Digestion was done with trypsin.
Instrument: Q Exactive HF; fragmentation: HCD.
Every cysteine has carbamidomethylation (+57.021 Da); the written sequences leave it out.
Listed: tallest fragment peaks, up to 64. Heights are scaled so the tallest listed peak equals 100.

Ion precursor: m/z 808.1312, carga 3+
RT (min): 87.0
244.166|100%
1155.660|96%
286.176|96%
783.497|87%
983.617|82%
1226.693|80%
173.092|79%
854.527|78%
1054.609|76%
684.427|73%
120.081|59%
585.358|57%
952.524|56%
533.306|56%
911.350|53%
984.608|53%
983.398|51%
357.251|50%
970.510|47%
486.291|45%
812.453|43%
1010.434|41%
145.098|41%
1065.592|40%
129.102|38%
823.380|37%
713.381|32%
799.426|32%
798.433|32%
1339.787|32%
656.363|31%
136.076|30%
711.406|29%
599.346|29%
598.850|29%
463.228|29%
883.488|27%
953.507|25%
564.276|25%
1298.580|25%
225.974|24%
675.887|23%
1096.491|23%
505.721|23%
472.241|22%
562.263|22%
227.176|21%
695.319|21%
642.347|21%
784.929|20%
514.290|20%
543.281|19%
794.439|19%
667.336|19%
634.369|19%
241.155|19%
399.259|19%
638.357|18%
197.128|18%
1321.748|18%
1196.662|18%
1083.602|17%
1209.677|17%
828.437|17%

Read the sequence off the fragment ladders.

Precursor m/z = 808.1312, charge = 3+, neutral mass = 2421.372 Da.

The y ladder begins at 19.018 (water plus a proton) and is read from the C-terminus:
y2 244.166: +225.148 = maybe K + P; order not shown
y3 357.251: +113.085 = L/I
y4 486.291: +129.040 = E
y5 585.358: +99.067 = V
y6 684.427: +99.069 = V
y7 783.497: +99.070 = V
y8 854.527: +71.030 = A
y10 1054.609: +200.082 = maybe A + E; order not shown
y11 1155.660: +101.051 = T
y12 1226.693: +71.033 = A
y13 1339.787: +113.094 = L/I
Step from the final y ion to the whole peptide (MH+): 1082.59 = residues not identified by this step

Series: b; read from: N-terminus; start: a proton (1.007):
b2 173.092: +172.085 = maybe A + T; order not shown
b3 286.176: +113.084 = L/I
b4 399.259: +113.083 = L/I
b5 514.290: +115.031 = D
b7 656.363: +142.073 = a gap consistent with A + A
b8 713.381: +57.018 = G
b9 812.453: +99.072 = V
b10 883.488: +71.035 = A
b11 970.510: +87.022 = S
b12 1083.602: +113.092 = L/I

Partial sequence: [gap 172.085]LLD[gap 142.073]GVASLLAT[gap 200.082]AVVVEL[gap 225.148]. L stands for leucine or isoleucine, which have the same mass.

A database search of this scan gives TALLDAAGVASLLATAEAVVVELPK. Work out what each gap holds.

172.085 Da is TA, whose residues add up to 172.085.
142.073 Da is AA, whose residues add up to 142.074.
200.082 Da is AE, whose residues add up to 200.080.
225.148 Da is PK, whose residues add up to 225.148.
The peptide's calculated mass is 2421.373 Da.

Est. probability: 99%
Explained peaks: [(129.102, "y1-H2O"), (145.098, "a2"), (173.092, "b2"), (227.176, "internal LL"), (244.166, "y2"), (286.176, "b3"), (357.251, "y3"), (399.259, "b4"), (486.291, "y4"), (514.290, "b5"), (585.358, "y5"), (638.357, "b7-H2O"), (656.363, "b7"), (684.427, "y6"), (713.381, "b8"), (783.497, "y7"), (794.439, "b9-H2O"), (812.453, "b9"), (854.527, "y8"), (883.488, "b10"), (952.524, "b11-H2O"), (970.510, "b11"), (1054.609, "y10"), (1065.592, "b12-H2O"), (1083.602, "b12"), (1155.660, "y11"), (1209.677, "y12-NH3"), (1226.693, "y12"), (1321.748, "y13-H2O"), (1339.787, "y13")]